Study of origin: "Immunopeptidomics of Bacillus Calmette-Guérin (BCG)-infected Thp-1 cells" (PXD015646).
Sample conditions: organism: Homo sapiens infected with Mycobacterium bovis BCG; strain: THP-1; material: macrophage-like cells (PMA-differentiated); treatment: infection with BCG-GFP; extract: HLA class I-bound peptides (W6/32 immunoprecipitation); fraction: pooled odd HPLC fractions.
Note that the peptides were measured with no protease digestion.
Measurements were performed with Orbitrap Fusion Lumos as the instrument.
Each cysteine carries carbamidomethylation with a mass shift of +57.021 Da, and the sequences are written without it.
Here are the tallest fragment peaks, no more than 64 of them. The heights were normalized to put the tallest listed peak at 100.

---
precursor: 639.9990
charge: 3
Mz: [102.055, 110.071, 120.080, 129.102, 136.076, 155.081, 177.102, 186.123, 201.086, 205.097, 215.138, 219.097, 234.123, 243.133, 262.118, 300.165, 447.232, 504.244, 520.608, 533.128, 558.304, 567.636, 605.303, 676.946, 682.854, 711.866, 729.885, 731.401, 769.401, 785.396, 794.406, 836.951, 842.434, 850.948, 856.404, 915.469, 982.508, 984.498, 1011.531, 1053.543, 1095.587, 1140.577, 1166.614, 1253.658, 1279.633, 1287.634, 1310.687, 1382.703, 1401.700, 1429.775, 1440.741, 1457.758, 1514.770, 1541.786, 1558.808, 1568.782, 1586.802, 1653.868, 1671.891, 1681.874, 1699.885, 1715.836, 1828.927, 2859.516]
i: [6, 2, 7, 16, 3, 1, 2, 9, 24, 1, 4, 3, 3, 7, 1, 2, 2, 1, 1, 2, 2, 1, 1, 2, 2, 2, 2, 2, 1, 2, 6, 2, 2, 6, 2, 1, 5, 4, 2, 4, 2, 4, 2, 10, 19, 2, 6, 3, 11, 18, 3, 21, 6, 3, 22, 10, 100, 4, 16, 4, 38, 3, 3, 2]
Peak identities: y2 at 219.10; b2 at 186.12; b3 at 300.17; b4 at 447.23; b6 at 605.30; b9 at 856.40; b10 at 984.50; b12 at 1140.58; b14 at 1310.69; b15 at 1457.76; b16 at 1586.80; b17 at 1699.89; b18 at 1828.93; y2-H2O at 201.09; y17-NH3 at 1715.84; b15-NH3 at 1440.74; b16-H2O at 1568.78; b16-NH3²⁺ at 785.40; b17-H2O at 1681.87; a16 at 1558.81; a17 at 1671.89; GF-CO internal at 177.10; GF internal at 205.10; EL-CO internal at 215.14; NF-CO internal at 234.12; EL internal at 243.13; NF internal at 262.12; E immonium at 102.06; H immonium at 110.07; F immonium at 120.08
Proposed peptides:
* GKNFSAGGHKVGLGFELEA - confident, 99%
Modified residues: none | Elemental formula: C86H132N24O26 | Calculated mass: 1916.9745 Da | Error: +0.4 ppm | Intensity explained: 68% | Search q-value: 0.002 | Observed mass: 1916.975 Da | Stretches of unproven order: G1-K2, S5-A6, G7-H9, V11-G12, L13-G14